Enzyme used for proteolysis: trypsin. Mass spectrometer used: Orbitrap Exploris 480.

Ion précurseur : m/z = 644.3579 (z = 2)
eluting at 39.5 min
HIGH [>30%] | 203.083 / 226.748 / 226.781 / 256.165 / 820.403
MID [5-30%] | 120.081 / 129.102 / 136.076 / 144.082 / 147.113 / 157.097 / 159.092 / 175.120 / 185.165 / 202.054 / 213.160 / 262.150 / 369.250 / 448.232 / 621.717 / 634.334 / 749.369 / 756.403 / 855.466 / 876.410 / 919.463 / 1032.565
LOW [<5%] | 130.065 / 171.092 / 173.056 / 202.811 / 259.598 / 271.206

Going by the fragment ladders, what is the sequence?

The precursor m/z of 644.3579 at charge 2+ translates to a neutral mass of 1286.701 Da.

y-ion series, C-terminus onward, starting at 19.018 (water plus a proton):
y1 175.120: +156.102 = R
y? 634.334: +459.214 = a gap, left open
y? 749.369: +115.035 = D
y? 820.403: +71.034 = A
y? 919.463: +99.060 = V
y? 1032.565: +113.102 = L/I
Step from the final y ion to the whole peptide (MH+): 255.14 = a gap, left open

The b ions, taken from the N-terminus, build up from a proton (1.007):
b? 157.097: +156.090 = a gap that could be R, or G + V
b? 256.165: +99.068 = V
b? 369.250: +113.085 = L/I

Together the steps give [gap 156.090]VLVAD[gap 459.214]R, with each open stretch written as its mass. Each L may be isoleucine.

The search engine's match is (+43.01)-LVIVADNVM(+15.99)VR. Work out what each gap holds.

The gap of 156.090 is (+43.01)-L, calculated 156.090.
The gap of 459.214 is NVM(+15.99)V, calculated 459.215.
Whole peptide: calculated 1286.702 Da, measured 1286.701.

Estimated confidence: high, 85%
What each peak is: 175.120 [y1], 634.334 [y5], 749.369 [y6], 820.403 [y7], 919.463 [y8], 1032.565 [y9], 157.097 [b1], 256.165 [b2], 369.250 [b3], 756.403 [y7-CH4SO], 855.466 [y8-CH4SO], 129.102 [a1]